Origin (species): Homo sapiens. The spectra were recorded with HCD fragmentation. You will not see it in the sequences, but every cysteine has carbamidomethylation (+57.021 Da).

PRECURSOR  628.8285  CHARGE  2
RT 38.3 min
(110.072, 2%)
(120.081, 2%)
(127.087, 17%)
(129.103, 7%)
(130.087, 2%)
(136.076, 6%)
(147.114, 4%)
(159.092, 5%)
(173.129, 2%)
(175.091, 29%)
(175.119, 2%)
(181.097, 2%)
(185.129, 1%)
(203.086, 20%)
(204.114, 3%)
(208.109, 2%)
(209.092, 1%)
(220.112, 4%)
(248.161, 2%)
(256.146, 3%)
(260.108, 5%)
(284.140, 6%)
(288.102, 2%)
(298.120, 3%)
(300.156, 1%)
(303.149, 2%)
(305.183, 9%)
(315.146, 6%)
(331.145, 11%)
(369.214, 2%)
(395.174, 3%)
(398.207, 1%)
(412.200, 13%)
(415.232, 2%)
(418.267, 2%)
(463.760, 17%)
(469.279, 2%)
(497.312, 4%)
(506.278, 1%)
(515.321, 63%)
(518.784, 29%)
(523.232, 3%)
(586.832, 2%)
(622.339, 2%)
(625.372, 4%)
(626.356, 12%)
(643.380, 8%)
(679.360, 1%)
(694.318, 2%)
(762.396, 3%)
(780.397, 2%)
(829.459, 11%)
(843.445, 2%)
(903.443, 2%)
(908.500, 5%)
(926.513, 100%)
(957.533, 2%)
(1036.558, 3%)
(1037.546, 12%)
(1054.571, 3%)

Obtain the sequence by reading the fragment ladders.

The precursor sits at m/z 628.8285 with charge 2+, so the neutral mass is 1255.642 Da.

With water plus a proton (19.018) as the starting point, the y ladder from the C-terminus reads:
y1 147.114: +128.096 = K
y2 248.161: +101.047 = T
y3 305.183: +57.022 = G
y4 418.267: +113.084 = L/I
y5 515.321: +97.054 = P
y6 643.380: +128.059 = Q
y7 829.459: +186.079 = W
y8 926.513: +97.054 = P
y9 1054.571: +128.058 = Q
MH+ - last y ion: 202.08 = a gap that fits A + M, or D + S, or T + T (order open)

Here is the b series, read from the N-terminus and starting from a proton (1.007):
b2 203.086: +202.079 = a gap that fits A + M, or D + S, or T + T (order open)
b3 331.145: +128.059 = Q

Together the steps give {202.079}QPWQPLGTK, with each open stretch written as its mass. Any L could be I.

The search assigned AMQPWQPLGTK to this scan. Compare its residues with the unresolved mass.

AM weighs 202.078, for the gap of 202.079.
The peptide's calculated mass is 1255.638 Da.

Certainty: near certain, 99%
Assignments:
* 129.103 = y1-H2O
* 130.087 = y1-NH3
* 147.114 = y1
* 159.092 = immonium W
* 175.091 = a2
* 203.086 = b2
* 248.161 = y2
* 256.146 = PW-CO internal
* 260.108 = MQ internal
* 284.140 = PW internal
* 303.149 = a3
* 305.183 = y3
* 315.146 = WQ internal
* 331.145 = b3
* 369.214 = PLGT internal
* 412.200 = QPW internal
* 415.232 = y7 2+
* 418.267 = y4
* 463.760 = y8 2+
* 497.312 = y5-H2O
* 515.321 = y5
* 518.784 = y9-H2O 2+
* 622.339 = PWQPL internal
* 625.372 = y6-H2O
* 626.356 = y6-NH3
* 643.380 = y6
* 679.360 = PWQPLG internal
* 829.459 = y7
* 908.500 = y8-H2O
* 926.513 = y8
* 1036.558 = y9-H2O
* 1037.546 = y9-NH3
* 1054.571 = y9